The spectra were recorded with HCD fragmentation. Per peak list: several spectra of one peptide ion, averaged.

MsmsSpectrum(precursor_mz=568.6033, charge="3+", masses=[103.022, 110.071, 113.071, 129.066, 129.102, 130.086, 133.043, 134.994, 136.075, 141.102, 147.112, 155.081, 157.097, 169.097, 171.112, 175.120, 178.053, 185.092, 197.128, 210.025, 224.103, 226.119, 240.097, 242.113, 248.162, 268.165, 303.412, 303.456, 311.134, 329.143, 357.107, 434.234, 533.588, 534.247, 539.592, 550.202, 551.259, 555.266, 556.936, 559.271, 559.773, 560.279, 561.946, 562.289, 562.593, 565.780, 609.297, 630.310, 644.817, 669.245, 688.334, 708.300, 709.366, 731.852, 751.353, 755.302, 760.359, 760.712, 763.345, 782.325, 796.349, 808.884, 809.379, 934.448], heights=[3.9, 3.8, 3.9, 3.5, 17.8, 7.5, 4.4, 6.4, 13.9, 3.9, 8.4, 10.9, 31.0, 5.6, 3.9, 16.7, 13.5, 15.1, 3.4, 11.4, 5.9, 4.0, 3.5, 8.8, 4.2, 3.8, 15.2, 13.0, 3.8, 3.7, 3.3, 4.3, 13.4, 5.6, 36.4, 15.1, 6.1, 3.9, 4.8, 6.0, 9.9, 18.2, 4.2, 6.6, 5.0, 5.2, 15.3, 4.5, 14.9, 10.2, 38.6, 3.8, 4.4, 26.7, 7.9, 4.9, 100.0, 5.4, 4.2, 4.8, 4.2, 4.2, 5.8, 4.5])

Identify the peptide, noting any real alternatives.
SPGSSASAIC[Carbamidomethyl]RPTC[Carbamidomethyl]PR [99%]

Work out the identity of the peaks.
mz,ion
133.043,Imm-C(cam)
155.081,internal PG
157.097,a2
175.120,y1
185.092,b2
224.103,b3-H2O
242.113,b3
311.134,b4-H2O
329.143,b4
539.592,y15³⁺
562.593,precursor-H2O³⁺
565.780,y9²⁺
609.297,y10²⁺
630.310,y5
644.817,y11²⁺
688.334,y12²⁺
708.300,b14-NH3²⁺
731.852,y13²⁺
751.353,y14-H2O²⁺
760.359,y14²⁺
808.884,y15²⁺
809.379,y15²⁺ iso1